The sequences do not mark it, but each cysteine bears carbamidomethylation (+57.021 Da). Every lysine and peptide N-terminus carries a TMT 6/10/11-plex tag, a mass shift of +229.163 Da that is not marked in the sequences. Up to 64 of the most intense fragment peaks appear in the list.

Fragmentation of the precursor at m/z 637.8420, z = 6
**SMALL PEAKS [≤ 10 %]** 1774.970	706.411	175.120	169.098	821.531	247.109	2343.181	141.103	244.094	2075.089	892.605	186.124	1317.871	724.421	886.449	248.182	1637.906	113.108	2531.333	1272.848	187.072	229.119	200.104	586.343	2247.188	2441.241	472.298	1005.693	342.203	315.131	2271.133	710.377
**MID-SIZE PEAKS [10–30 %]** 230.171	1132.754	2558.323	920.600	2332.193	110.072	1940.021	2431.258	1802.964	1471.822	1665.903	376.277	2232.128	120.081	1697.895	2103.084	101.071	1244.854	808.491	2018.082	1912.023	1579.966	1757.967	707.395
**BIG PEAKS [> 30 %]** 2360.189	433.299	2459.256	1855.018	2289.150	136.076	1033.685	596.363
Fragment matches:
376.277  y1
433.299  y2
596.363  y3
724.421  y4
472.298  b2
586.343  b3
886.449  b7
1471.822  b10
1665.903  b12
1802.964  b13
1940.021  b14
2103.084  b15
2232.128  b16
2289.150  b17
2360.189  b18
2459.256  b19
2558.323  b20
706.411  y4-H2O
707.395  y4-NH3
2271.133  b17-H2O
2343.181  b18-NH3
2441.241  b19-H2O
1637.906  a12
1774.970  a13
1912.023  a14
2075.089  a15
2332.193  a18
2431.258  a19
187.072  internal-EG
200.104  internal-AQ
229.119  internal-DL
244.094  internal-EN
315.131  internal-ENA
342.203  internal-ILD
101.071  Q immonium
110.072  H immonium
136.076  Y immonium
230.171  intact tag
Assignment: LENAGGDLKDGHHHYEGAVVILDAGAQYGK
Chance of being right: 0.99
Also possible: nothing close
Modified residues: only the fixed ones
Elemental formula: C161[13C]12H268N43[15N]3O51
Calculated mass: 3821.0105 Da
Mass error: -0.6 ppm
Intensity explained: 69%
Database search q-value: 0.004
Source protein: GMP synthase [glutamine-hydrolyzing] (GMPS, P49915)
Residues: 10-39
Observed mass: 3821.008 Da
Stretches of unproven order: L1-E2, A4-D7, L8-D10, G11-H12, I21-A26

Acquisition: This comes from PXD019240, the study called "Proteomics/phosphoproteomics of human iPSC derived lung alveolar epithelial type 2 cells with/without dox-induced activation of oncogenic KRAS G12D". Material from Homo sapiens was analysed. Recorded for this sample: strain: iPSC line with NKX2-1 GFP and SFTPC tdTomato reporters; material: iPSC-derived alveolar epithelial type 2 cells; genotype: doxycycline-inducible KRAS G12D in AAVS1; extract: whole proteome; tmt mix: doxycycline vs vehicle. Protease for the digest: trypsin. Instrument used: Q Exactive HF-X. Charge deconvolution was applied to those fragments whose charge was readable.